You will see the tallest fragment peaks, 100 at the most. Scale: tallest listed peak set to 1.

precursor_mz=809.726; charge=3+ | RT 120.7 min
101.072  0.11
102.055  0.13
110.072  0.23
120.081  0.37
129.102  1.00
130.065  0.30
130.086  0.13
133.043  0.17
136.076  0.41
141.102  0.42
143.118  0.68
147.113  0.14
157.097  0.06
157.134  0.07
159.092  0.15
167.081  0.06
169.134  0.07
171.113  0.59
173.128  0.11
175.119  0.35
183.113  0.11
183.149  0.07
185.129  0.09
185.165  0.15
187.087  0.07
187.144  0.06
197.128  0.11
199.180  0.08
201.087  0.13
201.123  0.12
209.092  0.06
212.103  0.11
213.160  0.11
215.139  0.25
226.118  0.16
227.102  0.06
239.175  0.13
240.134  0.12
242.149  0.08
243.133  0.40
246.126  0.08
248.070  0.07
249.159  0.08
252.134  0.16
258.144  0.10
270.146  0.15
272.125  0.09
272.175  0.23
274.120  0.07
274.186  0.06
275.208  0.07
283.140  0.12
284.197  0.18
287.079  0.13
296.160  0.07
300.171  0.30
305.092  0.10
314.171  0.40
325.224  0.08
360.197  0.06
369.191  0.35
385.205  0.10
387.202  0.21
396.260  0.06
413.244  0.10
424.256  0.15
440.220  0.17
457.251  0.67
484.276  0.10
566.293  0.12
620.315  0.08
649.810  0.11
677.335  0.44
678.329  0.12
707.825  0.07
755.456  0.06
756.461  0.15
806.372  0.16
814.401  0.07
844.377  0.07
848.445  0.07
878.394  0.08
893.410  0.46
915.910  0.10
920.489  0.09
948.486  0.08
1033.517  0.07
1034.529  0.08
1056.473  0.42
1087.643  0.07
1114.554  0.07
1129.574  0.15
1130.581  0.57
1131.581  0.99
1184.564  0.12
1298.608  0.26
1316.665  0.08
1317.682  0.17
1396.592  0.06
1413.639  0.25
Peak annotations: 101.07 (immonium Q); 102.06 (immonium E); 133.04 (immonium C(cam)); 136.08 (immonium Y); 143.12 (a2); 171.11 (b2); 175.12 (y1); 240.13 (int LGS-H2O); 242.15 (int ALG); 258.14 (int LGS); 283.14 (int PGQ); 284.20 (b3); 287.08 (int GSC[Carbamidomethyl]-H2O); 296.16 (int LEA-H2O); 305.09 (int GSC[Carbamidomethyl]); 314.17 (int LEA); 360.20 (y3); 413.24 (b4); 457.25 (y4); 484.28 (b5); 620.32 (y5); 649.81 (y11 2+); 677.34 (y6); 806.37 (y7); 878.39 (y15-H2O 2+); 893.41 (y8); 915.91 (y16 2+); 1056.47 (y9); 1184.56 (y10); 1298.61 (y11); 1413.64 (y12)
Proposed peptide: AVLEALGSC[Carbamidomethyl]LN[Deamidated]NKYSEGYPGQR
Match probability: 0.98
Modifications: carbamidomethylation on C9 and deamidation on N11
Monoisotopic mass: 2426.1536 Da
Explained intensity: 39%
Organism: Homo sapiens
Stretches of unproven order: A1-V2, G7-L10, G20-Q21

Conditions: Organism of origin: Homo sapiens. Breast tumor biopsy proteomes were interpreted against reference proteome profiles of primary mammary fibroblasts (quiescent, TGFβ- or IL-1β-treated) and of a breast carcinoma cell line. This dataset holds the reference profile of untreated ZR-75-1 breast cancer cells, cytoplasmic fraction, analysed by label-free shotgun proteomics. Recorded for this sample: strain: ZR-75-1; material: cultured breast cancer cells; health: breast carcinoma cell line; method: label-free LC-MS/MS, Q Exactive. Proteins were digested with trypsin. The technique used to fragment the peptides was HCD.